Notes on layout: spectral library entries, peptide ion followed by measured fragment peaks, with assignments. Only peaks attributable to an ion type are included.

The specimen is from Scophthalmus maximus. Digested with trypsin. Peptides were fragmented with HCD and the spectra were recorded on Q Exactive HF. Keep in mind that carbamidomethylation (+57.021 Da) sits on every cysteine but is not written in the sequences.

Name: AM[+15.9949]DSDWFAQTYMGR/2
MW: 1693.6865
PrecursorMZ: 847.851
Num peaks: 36
120.0810 16 immonium F
136.0757 12 immonium Y
155.0815 11 b2-CH4SO
159.0919 11 immonium W
175.1190 17 y1
219.0800 30 b2
232.1404 26 y2
263.0698 9 M[+15.9949]D internal
270.1098 7 b3-CH4SO
334.1069 21 b3
363.1808 21 y3
403.1302 4 b4-H2O
421.1398 8 b4
465.1314 5 M[+15.9949]DSD internal
472.1671 8 b5-CH4SO
518.1547 12 b5-H2O
526.2432 21 y4
536.1658 24 b5
627.2917 39 y5
658.2472 8 b6-CH4SO
704.2413 4 b6-H2O
722.2443 15 b6
755.3478 38 y6
809.3603 4 y7-NH3
815.8528 13 prec-CH4SO++
816.3518 14 prec-CH4SO++ M+1
826.3879 100 y7
869.3054 12 b7
955.4537 5 y8-H2O
956.4356 5 y8-NH3
973.4566 99 y8
1159.5374 51 y9
1274.5599 40 y10
1361.5984 29 y11
1459.6028 4 y12-NH3
1476.6189 62 y12
Reliability: confident, 99%

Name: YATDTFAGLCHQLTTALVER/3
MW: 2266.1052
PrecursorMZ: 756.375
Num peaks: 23
120.0808 19 immonium F
136.0754 100 immonium Y
175.1193 15 y1
207.1125 72 a2
217.0815 9 TD internal
235.1076 62 b2
584.3279 14 y10++
664.3459 13 y11++
749.4000 37 y13++
750.7014 10 prec-NH3+++
784.9105 40 y14++
789.4475 23 y7
858.4474 24 y15++
902.5377 19 y8
908.9747 34 y16++
966.4836 25 y17++
1008.5049 18 y18-NH3++
1017.0118 67 y18++
1030.5735 22 y9
1043.5288 11 y19-H2O++
1052.5371 14 y19++
1167.6642 11 y10
1327.6853 13 y11
Reliability: confident, 99%